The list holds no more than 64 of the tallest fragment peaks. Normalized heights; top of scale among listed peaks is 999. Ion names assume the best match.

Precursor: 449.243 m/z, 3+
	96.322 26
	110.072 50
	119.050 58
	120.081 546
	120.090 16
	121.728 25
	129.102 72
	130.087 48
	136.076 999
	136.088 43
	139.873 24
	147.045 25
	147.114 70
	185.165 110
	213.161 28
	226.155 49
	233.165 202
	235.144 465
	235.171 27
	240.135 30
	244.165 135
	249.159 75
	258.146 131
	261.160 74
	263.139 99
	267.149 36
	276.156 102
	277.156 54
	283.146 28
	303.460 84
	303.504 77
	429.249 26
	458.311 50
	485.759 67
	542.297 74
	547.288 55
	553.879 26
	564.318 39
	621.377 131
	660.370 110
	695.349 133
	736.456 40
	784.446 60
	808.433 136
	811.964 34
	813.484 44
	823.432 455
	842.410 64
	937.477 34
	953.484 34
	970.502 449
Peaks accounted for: 120.081 -> imm. F, 129.102 -> y1-H2O, 130.087 -> y1-NH3, 136.076 -> imm. Y, 147.114 -> y1, 185.165 -> VI-CO internal, 213.161 -> VI internal, 233.165 -> IF-CO internal, 235.144 -> a2, 249.159 -> YI-CO internal, 258.146 -> y2-H2O, 261.160 -> IF internal, 263.139 -> b2, 276.156 -> y2, 277.156 -> YI internal, 485.759 -> y7++, 542.297 -> y8++, 547.288 -> y4, 660.370 -> y5, 823.432 -> y6, 953.484 -> y7-NH3, 970.502 -> y7
Candidate sequences:
- YVIFYIRDEK (0.99)
Theoretical neutral mass: 1344.7078 Da
Cleavages seen: 7 of 9
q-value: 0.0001
Source protein: Cofilin/actin-depolymerizing factor homolog (tsr, P45594)
Residues: 26-35
Species: Drosophila melanogaster

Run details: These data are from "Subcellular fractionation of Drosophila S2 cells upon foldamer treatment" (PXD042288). Sampled organism(s): Drosophila melanogaster. The sample: material: cultured cells; medium: Schneider's Drosophila medium; time: 48 h. Digestion enzyme: trypsin. Instrument: Q Exactive HF, HCD.